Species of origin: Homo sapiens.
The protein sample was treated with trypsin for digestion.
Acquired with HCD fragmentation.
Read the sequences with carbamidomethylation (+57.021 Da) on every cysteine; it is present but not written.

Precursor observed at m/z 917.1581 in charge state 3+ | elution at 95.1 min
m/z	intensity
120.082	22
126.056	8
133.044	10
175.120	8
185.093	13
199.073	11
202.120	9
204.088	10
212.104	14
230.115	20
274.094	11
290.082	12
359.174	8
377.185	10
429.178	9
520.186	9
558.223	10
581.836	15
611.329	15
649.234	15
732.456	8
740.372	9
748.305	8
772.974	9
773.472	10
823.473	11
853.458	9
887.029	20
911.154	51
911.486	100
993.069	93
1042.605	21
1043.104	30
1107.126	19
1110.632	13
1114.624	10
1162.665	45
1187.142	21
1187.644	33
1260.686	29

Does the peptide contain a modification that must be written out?
No.

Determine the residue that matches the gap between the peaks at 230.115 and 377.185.
The residue mass of phenylalanine (F) is 147.068, which matches the gap of 147.070.

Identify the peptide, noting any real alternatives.
QTFCEVPDLDRIIPVLLEHGLER
How sure: 99%

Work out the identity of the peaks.
175.12 [y1 +R], 611.33 [y5], 740.37 [y6 +E], 853.46 [y7 +L], 1162.67 [y10 +PVL], 581.84 [y10²⁺], 772.97 [y13²⁺ +RII], 887.03 [y15²⁺ +LD], 993.07 [y17²⁺ +PD], 1042.61 [y18²⁺ +V], 1107.13 [y19²⁺ +E], 1187.14 [y20²⁺ +C], 1260.69 [y21²⁺ +F], 230.12 [b2 +QT], 377.19 [b3 +F], 212.10 [b2-H2O], 359.17 [b3-H2O], 520.19 [b4-NH3], 649.23 [b5-NH3], 748.31 [b6-NH3], 202.12 [a2], 911.15 [parent-H2O³⁺], 911.49 [parent-NH3³⁺], 290.08 [internal CE], 120.08 [imm F], 133.04 [imm C(cam)], 773.47 [y13²⁺ M+1], 1043.10 [y18²⁺ M+1], 1187.64 [y20²⁺ M+1]

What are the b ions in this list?
b2 and b3.

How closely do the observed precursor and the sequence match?
From the calculated m/z, 917.1496, an error of +9.3 ppm follows.